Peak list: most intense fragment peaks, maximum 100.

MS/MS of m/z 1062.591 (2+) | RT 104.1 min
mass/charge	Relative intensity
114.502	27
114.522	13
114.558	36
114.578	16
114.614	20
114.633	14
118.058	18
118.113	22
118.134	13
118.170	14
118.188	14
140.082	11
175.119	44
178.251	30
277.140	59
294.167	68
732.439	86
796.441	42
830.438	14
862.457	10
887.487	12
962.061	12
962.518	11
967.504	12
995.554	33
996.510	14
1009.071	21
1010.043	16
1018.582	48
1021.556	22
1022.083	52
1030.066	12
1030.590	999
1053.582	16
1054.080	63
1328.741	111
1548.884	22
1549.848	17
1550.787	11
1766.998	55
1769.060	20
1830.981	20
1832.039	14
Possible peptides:
1. HRPIALGVQGLADTFM(+15.99)LLR [strong, 90%]
Mods: oxidation on M16 | Molecular formula: C95H158N28O25S | Monoisotopic mass: 2123.1674 Da | Cleavages seen: 5 of 18 | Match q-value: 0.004 | Measured neutral mass: 2123.167 Da | Order not fixed by the main ion series: H1-R2, P3-A5, L6-D13, T14-M16
Assignments: [(175.119, "y1"), (796.441, "y6"), (1549.848, "y14"), (294.167, "b2"), (1328.741, "b13"), (862.457, "b16 2+"), (732.439, "y6-CH4SO"), (277.140, "b2-NH3"), (1030.590, "prec-CH4SO 2+"), (1053.582, "prec-H2O 2+"), (1054.080, "prec-NH3 2+")]

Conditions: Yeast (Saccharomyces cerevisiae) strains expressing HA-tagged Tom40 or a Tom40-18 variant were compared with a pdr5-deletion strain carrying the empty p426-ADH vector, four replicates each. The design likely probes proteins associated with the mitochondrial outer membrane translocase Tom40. Experimental condition: organism: Saccharomyces cerevisiae. Digestion: trypsin. Fragmentation = HCD.